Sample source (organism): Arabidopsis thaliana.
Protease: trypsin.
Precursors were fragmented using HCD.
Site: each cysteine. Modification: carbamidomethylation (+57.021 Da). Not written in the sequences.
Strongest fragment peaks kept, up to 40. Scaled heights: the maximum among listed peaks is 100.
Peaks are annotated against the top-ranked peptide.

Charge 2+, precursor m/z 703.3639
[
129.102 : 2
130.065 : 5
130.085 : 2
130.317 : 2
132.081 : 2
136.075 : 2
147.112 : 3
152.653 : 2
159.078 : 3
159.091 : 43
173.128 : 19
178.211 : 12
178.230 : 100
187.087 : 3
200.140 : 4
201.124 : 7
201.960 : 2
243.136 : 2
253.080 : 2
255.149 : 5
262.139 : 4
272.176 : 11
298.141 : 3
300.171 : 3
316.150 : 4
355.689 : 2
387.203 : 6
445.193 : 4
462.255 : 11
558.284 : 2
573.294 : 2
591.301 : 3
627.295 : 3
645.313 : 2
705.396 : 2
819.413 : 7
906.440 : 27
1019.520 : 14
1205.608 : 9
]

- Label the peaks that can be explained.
  y1+ = 147.112; y2+ = 262.139; y4+ = 462.255; y5+ = 591.301; y7+ = 819.413; y8+ = 906.440; y9+ = 1019.520; y10+ = 1205.608; b2+ = 201.124; b3+ = 387.203; y1-H2O+ = 129.102; y1-NH3+ = 130.085; y5-H2O+ = 573.294; a2+ = 173.128; internal LE = 243.136; internal LW-CO = 272.176; internal LSD-H2O = 298.141; internal LW = 300.171; internal LSD = 316.150; internal SDLE = 445.193; immonium W = 159.091

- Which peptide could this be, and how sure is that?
  SLWLSDLESLDK - 99%

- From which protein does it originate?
  DNA topoisomerase 2 (TOP2, P30182), residues 1157 to 1168 (other genes whose proteins hold it: 3).

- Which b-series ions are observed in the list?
  b2 and b3.

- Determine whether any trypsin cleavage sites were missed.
  Zero missed sites.

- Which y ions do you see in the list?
  y1, y2, y4, y5, y7, y8, y9 and y10.